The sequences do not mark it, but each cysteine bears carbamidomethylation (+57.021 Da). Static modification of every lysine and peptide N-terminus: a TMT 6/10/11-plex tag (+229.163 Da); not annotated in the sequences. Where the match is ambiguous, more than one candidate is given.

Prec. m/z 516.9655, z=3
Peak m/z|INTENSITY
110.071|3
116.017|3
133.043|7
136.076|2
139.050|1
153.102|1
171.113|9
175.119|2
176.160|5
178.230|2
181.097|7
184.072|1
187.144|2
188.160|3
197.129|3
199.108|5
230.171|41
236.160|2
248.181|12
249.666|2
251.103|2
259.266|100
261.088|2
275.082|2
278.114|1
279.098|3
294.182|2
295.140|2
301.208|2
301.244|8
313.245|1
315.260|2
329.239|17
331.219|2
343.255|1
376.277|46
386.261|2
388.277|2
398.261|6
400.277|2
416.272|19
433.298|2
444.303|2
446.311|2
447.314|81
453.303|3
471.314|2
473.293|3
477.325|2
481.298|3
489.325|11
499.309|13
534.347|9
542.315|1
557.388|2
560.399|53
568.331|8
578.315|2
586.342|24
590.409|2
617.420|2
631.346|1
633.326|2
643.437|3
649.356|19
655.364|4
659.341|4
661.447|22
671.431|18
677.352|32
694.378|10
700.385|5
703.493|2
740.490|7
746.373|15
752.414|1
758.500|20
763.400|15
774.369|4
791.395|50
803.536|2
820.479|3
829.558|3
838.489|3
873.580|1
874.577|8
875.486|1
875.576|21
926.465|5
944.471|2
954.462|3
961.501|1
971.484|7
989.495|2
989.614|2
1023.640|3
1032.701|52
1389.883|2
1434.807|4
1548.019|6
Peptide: VSTCNPTLAK - almost certain, 99%
Modifications: only the fixed ones
Theoretical neutral mass: 1547.8747 Da
Explained intensity: 55%
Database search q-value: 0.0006
Residues the ladder does not order: T3-C4
Fragment assignments: 133.043 = C(cam) immonium, 171.113 = int. PT-CO, 181.097 = int. PT-H2O, 199.108 = int. PT, 230.171 = intact tag, 275.082 = int. CN, 301.244 = a_1, 329.239 = b_1, 376.277 = y_1, 388.277 = a_2, 398.261 = b_2-H2O, 416.272 = b_2, 447.314 = y_2, 489.325 = a_3, 499.309 = b_3-H2O, 560.399 = y_3, 643.437 = y_4-H2O, 649.356 = a_4, 659.341 = b_4-H2O, 661.447 = y_4, 677.352 = b_4, 740.490 = y_5-H2O, 758.500 = y_5, 763.400 = a_5, 774.369 = b_5-NH3, 791.395 = b_5, 961.501 = a_7, 971.484 = b_7-H2O, 989.495 = b_7

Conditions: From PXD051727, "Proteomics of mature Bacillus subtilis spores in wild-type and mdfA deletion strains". The sample analysed here came from Bacillus subtilis PY79. Conditions of this sample: strain: PY79; material: mature spores; extract: high pH reversed-phase peptide fraction; fraction: 6. Proteolysis was carried out with trypsin. MS instrument: Orbitrap Fusion.